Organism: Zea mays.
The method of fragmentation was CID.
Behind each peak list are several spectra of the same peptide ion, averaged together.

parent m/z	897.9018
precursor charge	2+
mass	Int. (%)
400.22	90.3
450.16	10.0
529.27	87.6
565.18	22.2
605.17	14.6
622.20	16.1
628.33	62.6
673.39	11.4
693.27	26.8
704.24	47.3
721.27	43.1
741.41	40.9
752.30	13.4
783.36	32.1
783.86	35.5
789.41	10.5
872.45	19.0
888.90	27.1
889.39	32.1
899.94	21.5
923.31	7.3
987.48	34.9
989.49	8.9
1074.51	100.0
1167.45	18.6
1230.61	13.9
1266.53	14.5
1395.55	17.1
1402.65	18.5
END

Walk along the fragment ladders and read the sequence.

The 2+ precursor at m/z 897.9018 corresponds to a neutral mass of 1793.789 Da.

y-ion series, C-terminus onward, starting at 19.018 (water plus a proton):
y ion 400.22: +381.20 = a stretch that the mass alone does not identify
y ion 529.27: +129.05 = E
y ion 628.33: +99.06 = V
y ion 741.41: +113.08 = L/I
y ion 872.45: +131.04 = M
y ion 987.48: +115.03 = D
y ion 1074.51: +87.03 = S
y ion 1230.61: +156.10 = perhaps R, or G + V (order unknown)
y ion 1402.65: +172.04 = perhaps D + G (order unknown)
How far from the last y ion to MH+? 392.15 = a stretch that the mass alone does not identify

b series, reading in from the N-terminus, initial value a proton (1.007):
b ion 450.16: +449.15 = a stretch that the mass alone does not identify
b ion 565.18: +115.02 = D
b ion 622.20: +57.02 = G
b ion 721.27: +99.07 = V
b ion 1167.45: +446.18 = a stretch that the mass alone does not identify
b ion 1395.55: +228.10 = perhaps D + L/I, or E + V, or M + P, or N + N (order unknown)
MH+ - H2O - last b ion: 381.24 = a stretch that the mass alone does not identify

The complement of y 1402.65 lies 57.01 from b 450.16: G

Sequence with mass gaps: {392.15}GDGVSDMLVE{381.20}. L = Leu or Ile.

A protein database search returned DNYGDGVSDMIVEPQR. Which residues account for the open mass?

- DNY: calculated 392.133, observed 392.15
- PQR: calculated 381.212, observed 381.20
Its calculated mass is 1793.789 Da, and the precursor gives 1793.789.

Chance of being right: 0.99
Interpreted peaks:
| m/z | ion |
|---|---|
| 400.22 | y3 |
| 529.27 | y4 |
| 628.33 | y5 |
| 741.41 | y6 |
| 872.45 | y7 |
| 987.48 | y8 |
| 1074.51 | y9 |
| 1230.61 | y11 |
| 1402.65 | y13 |
| 783.36 | y14^2 |
| 450.16 | b4 |
| 565.18 | b5 |
| 622.20 | b6 |
| 721.27 | b7 |
| 1167.45 | b11 |
| 1395.55 | b13 |
| 605.17 | b6-17 |
| 704.24 | b7-17 |
| 693.27 | a7 |
| 889.39 | prec-17^2 |
| 783.86 | y14^2 iso1 |